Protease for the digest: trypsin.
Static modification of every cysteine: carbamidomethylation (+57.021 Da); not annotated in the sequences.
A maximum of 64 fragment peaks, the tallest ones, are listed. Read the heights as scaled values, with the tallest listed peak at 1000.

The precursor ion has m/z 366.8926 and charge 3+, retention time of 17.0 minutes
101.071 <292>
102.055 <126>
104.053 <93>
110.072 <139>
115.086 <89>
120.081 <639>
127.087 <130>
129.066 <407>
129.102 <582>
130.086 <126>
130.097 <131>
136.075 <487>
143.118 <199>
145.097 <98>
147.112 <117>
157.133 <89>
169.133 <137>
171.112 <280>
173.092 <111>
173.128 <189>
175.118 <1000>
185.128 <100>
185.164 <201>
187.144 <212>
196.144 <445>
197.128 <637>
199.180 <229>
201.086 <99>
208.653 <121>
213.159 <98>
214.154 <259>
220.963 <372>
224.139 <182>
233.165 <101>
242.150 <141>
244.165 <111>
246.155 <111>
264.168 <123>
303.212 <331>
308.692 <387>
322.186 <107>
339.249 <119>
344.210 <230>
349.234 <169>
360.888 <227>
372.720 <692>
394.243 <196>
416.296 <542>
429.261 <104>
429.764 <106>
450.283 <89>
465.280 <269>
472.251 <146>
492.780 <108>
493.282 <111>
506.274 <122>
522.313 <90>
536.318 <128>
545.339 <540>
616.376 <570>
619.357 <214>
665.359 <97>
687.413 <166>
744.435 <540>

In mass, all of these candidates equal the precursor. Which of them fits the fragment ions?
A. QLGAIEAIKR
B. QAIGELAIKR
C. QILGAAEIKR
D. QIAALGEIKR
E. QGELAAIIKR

The answer is QILGAAEIKR, option C. Matches (b and y ions) = 8 for A, 5 for B, 13 for C, 7 for D and 4 for E.

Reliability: firm
Annotated peaks:
* 101.071 = a(1)
* 102.055 = immonium E
* 129.066 = int GA
* 143.118 = int LG-CO
* 171.112 = int LG
* 173.092 = int AE-CO
* 175.118 = y(1)
* 201.086 = int AE
* 208.653 = y(3)^2+
* 214.154 = a(2)
* 224.139 = b(2)-H2O
* 242.150 = b(2)
* 264.168 = y(4)-H2O^2+
* 303.212 = y(2)
* 308.692 = y(5)^2+
* 344.210 = y(6)^2+
* 360.888 = parent-H2O^3+
* 372.720 = y(7)^2+
* 394.243 = b(4)-H2O
* 416.296 = y(3)
* 429.261 = y(8)^2+
* 429.764 = y(8)^2+ isotope
* 465.280 = b(5)-H2O
* 536.318 = b(6)-H2O
* 545.339 = y(4)
* 616.376 = y(5)
* 665.359 = b(7)-H2O
* 687.413 = y(6)
* 744.435 = y(7)